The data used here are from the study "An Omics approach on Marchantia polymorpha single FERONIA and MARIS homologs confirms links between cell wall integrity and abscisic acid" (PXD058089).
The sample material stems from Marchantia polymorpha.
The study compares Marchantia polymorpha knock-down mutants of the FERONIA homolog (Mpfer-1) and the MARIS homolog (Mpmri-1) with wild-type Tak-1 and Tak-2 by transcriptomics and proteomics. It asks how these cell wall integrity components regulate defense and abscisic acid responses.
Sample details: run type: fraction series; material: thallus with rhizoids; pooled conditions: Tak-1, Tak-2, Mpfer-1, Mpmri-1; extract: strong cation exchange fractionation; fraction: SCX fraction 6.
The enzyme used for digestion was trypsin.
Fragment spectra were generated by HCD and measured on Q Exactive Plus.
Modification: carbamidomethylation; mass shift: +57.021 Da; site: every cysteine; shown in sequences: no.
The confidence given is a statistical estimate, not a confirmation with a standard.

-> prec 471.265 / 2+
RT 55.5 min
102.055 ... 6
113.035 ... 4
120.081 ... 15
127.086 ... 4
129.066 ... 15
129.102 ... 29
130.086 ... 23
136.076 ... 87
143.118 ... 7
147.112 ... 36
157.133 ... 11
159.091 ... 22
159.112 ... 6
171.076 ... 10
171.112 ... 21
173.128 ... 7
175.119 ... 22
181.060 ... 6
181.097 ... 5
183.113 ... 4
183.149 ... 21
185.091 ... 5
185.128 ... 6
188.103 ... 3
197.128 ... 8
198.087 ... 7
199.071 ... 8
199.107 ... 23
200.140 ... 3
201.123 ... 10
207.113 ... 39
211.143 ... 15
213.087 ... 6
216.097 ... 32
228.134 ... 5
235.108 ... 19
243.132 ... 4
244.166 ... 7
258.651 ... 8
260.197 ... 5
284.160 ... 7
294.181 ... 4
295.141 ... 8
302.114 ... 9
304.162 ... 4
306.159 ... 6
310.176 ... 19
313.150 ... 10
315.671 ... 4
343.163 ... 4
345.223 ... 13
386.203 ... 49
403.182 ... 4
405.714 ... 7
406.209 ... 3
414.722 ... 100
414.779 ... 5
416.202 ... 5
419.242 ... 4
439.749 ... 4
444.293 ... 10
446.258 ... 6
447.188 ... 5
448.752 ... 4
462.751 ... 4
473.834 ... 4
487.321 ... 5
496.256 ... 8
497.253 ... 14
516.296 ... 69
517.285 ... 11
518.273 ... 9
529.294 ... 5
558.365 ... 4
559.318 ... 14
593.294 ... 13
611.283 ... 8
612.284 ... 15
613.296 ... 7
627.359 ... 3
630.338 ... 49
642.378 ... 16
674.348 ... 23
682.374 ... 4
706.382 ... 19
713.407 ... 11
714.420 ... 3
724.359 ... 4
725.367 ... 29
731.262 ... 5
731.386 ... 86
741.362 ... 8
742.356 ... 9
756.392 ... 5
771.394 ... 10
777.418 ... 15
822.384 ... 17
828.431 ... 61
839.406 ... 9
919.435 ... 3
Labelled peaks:
| m/z | ion |
|---|---|
| 175.119 | y1 |
| 183.149 | a2 |
| 211.143 | b2 |
| 258.651 | y4^2 |
| 294.181 | b3-H2O |
| 295.141 | int(PTN-H2O) |
| 306.159 | y2 |
| 313.150 | int(PTN) |
| 315.671 | y5^2 |
| 405.714 | y7-H2O^2 |
| 406.209 | y7-NH3^2 |
| 414.722 | y7^2 |
| 419.242 | y3 |
| 462.751 | p-NH3^2 |
| 516.296 | y4 |
| 630.338 | y5 |
| 731.386 | y6 |
| 828.431 | y7 |
Assignment: LPTNPIMR
Certainty: secure
Theoretical neutral mass: 940.5164 Da
Matched intensity: 33%
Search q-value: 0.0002
Order not shown by the fragments: none
Further peaks fit a co-eluting peptide: LGPDDVGLR, charge 2, m/z 471.26; its peaks: b2 171.112, y3 345.223, y4 444.293, y5 559.318, y6 674.348, y7 771.394